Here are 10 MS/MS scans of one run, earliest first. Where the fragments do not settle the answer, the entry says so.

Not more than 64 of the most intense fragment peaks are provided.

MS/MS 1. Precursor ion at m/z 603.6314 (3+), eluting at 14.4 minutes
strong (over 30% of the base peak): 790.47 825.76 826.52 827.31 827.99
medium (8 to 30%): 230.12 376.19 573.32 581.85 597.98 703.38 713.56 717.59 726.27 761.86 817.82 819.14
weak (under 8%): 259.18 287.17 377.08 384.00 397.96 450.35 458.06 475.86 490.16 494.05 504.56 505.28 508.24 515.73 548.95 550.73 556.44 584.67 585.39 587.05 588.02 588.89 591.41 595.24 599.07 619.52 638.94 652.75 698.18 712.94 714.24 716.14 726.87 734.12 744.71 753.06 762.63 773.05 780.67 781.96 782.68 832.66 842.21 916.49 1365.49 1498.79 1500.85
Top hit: no reliable match

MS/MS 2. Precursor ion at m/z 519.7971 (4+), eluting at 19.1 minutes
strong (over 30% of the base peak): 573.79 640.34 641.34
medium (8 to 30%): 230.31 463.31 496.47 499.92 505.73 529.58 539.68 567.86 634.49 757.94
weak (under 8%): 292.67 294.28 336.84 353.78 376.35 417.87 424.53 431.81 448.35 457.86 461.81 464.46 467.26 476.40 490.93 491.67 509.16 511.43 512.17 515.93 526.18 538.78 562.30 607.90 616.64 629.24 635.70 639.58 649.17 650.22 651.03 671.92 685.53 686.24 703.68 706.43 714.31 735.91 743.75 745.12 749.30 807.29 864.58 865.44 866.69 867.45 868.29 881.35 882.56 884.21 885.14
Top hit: no reliable match

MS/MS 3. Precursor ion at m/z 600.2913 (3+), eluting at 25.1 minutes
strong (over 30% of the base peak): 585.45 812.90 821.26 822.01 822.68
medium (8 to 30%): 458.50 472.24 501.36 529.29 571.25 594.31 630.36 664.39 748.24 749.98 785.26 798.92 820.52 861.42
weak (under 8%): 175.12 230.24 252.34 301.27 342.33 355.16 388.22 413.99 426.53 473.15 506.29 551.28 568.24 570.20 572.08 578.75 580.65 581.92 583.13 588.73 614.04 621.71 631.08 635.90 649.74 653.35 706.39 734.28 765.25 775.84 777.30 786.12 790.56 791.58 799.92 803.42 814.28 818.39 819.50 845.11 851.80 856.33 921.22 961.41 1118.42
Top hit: [+229.1629]-ASLYPC[+57.0215]PETPQER plus a sodium ion in place of a proton (+21.982 Da), site not determined
Probability correct: 90%
Ions assigned:
175.12 y_1
529.29 y_4
630.36 y_5
568.24 y_9²⁺
649.74 y_10²⁺
706.39 y_11²⁺
749.98 y_12²⁺
301.27 b_1
388.22 b_2
501.36 b_3
664.39 b_4
585.45 b_8²⁺
635.90 b_9²⁺
748.24 b_11²⁺
812.90 b_12²⁺
861.42 y_7-NH3
594.31 parent-H2O³⁺

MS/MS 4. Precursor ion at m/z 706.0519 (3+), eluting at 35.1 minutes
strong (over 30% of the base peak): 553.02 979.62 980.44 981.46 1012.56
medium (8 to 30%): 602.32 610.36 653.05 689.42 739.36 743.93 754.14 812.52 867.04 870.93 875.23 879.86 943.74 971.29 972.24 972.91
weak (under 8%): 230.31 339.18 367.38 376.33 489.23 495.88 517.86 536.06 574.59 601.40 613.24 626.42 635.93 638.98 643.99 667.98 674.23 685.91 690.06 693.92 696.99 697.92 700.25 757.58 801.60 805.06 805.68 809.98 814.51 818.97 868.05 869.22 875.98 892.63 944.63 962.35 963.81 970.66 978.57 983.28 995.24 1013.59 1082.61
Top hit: [+229.1629]-HNEETGDNVGPLIIK[+229.1629] plus a sodium ion in place of a proton (+21.982 Da), site not determined
Probability correct: 90%
Ions assigned:
376.33 y_1
489.23 y_2
602.32 y_3
812.52 y_5
1082.61 y_8
638.98 y_10²⁺
689.42 y_11²⁺
754.14 y_12²⁺
875.23 y_14²⁺
367.38 b_1
739.36 b_4
517.86 b_7²⁺
653.05 b_10²⁺
814.51 b_13²⁺
870.93 b_14²⁺
339.18 a_1
610.36 b_3 or y_9²⁺

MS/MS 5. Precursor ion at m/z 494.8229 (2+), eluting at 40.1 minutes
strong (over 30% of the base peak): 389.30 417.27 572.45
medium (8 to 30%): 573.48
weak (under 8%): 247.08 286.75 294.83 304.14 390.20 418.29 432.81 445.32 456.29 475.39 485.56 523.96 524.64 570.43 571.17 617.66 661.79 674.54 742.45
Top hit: VFGIPVK[+229.1629]
Probability correct: 98%
Ions assigned:
572.45 y_3
742.45 y_5
445.32 y_6²⁺
304.14 b_3
417.27 b_4
418.29 b_4 isotope
573.48 y_3 isotope

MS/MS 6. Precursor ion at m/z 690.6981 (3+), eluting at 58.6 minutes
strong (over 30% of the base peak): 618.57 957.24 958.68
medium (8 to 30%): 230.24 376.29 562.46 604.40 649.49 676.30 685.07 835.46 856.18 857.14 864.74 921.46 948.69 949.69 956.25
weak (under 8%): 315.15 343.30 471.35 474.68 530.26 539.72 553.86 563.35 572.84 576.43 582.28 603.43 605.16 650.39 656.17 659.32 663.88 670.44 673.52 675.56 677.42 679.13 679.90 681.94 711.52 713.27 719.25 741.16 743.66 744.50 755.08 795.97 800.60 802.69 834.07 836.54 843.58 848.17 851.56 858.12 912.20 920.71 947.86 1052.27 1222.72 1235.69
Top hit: none found

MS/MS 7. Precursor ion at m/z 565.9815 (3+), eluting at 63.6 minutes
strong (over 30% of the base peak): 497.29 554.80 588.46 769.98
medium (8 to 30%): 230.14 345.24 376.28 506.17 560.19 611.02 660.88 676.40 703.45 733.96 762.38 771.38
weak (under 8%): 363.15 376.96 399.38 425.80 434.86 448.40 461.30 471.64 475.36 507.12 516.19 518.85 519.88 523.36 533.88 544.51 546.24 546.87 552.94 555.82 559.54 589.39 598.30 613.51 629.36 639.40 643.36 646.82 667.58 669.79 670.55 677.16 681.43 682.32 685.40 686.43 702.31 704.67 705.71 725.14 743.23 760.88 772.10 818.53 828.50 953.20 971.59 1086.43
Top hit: [+229.1629]-DGNINIDDLVK[+229.1629] with a sodium ion in place of a proton (+21.982 Da) (unlocalised)
Probability correct: 90%
Ions assigned:
376.28 y_1
475.36 y_2
588.46 y_3
676.40 y_10²⁺
345.24 b_1
629.36 b_4
971.59 b_7
554.80 b_8²⁺
660.88 b_10²⁺
560.19 parent-H2O³⁺
589.39 y_3 isotope

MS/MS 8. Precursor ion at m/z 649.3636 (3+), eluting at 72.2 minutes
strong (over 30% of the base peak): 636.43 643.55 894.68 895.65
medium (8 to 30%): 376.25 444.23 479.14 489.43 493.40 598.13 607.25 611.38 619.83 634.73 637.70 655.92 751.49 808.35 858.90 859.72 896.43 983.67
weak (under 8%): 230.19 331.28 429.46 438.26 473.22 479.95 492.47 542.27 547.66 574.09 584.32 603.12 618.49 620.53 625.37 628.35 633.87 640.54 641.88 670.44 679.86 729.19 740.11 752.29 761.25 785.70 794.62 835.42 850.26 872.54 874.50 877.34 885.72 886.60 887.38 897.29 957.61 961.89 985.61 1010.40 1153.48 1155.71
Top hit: [+229.1629]-TLYNNQPIDFLK[+229.1629] with a sodium ion in place of a proton (+21.982 Da) (unlocalised)
Probability correct: 90%
Ions assigned:
376.25 y_1
489.43 y_2
636.43 y_3
886.60 y_5
983.67 y_6
492.47 y_6²⁺
670.44 y_9²⁺
808.35 y_11²⁺
331.28 b_1
444.23 b_2
607.25 b_3
835.42 b_5
655.92 b_9²⁺
618.49 y_3-H2O
643.55 parent-H2O³⁺

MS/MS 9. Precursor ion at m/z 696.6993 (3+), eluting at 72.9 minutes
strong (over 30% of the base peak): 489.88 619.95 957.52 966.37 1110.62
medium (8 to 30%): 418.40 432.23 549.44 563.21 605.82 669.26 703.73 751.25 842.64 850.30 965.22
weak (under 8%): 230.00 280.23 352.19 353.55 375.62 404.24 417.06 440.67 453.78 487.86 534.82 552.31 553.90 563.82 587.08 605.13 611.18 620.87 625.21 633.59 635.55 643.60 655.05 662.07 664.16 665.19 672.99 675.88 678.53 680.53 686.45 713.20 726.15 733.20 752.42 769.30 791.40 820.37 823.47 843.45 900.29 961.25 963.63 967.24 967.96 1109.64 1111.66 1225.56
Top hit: [+229.1629]-K[+229.1629]FEDFLVSMENN[+0.9840]R
Probability correct: 85%
Alternatives: [+229.1629]-K[+229.1629]FEDFLVSMEN[+0.9840]NR - 10%
Localization is not certain.
Ions assigned for the first candidate:
404.24 y_3
664.16 y_5
850.30 y_7
1110.62 y_9
1225.56 y_10
432.23 b_3²⁺
489.88 b_4²⁺
563.21 b_5²⁺
619.95 b_6²⁺
842.64 b_10²⁺
957.52 b_12²⁺
703.73 b_8-H2O²⁺
669.26 b_7²⁺ or y_11-NH3²⁺
751.25 y_6 or y_12²⁺
665.19 y_5 isotope
1111.66 y_9 isotope

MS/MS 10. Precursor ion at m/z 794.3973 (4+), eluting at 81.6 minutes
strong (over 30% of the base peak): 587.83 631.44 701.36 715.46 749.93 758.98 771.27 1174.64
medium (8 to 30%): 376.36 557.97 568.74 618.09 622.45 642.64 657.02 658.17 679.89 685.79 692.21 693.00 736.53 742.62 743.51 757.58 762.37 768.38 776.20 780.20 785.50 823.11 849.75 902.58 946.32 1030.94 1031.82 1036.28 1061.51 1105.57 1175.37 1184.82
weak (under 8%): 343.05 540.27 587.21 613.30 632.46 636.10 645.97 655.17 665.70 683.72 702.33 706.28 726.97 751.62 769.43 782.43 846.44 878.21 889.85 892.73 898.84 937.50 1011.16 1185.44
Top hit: [+229.1629]-ENYPC[+57.0215]LVDAEGDVISFPPITNSEK[+229.1629] and a sodium ion in place of a proton (+21.982 Da), position not fixed by the fragments
Probability correct: 40%
Alternatives: another sequence or form - 60%
Ions assigned:
376.36 y_1
642.64 y_9²⁺
742.62 y_11²⁺
849.75 y_13²⁺
878.21 y_14²⁺
1105.57 b_7
846.44 b_13²⁺
946.32 b_15²⁺
715.46 b_4-H2O
937.50 b_15-H2O²⁺
1011.16 b_16-H2O²⁺

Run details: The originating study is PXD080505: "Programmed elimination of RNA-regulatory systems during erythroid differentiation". Organisms in this study: Homo sapiens and Mus musculus. Conditions of this sample: material: sorted blood reticulocytes; method: TMT multiplexed, SPS-MS3 with FAIMS; fraction: BPRP fraction 01. Proteolytic enzyme: trypsin. Fragmentation used: CID. Expect fragment mass errors of up to 0.5 m/z.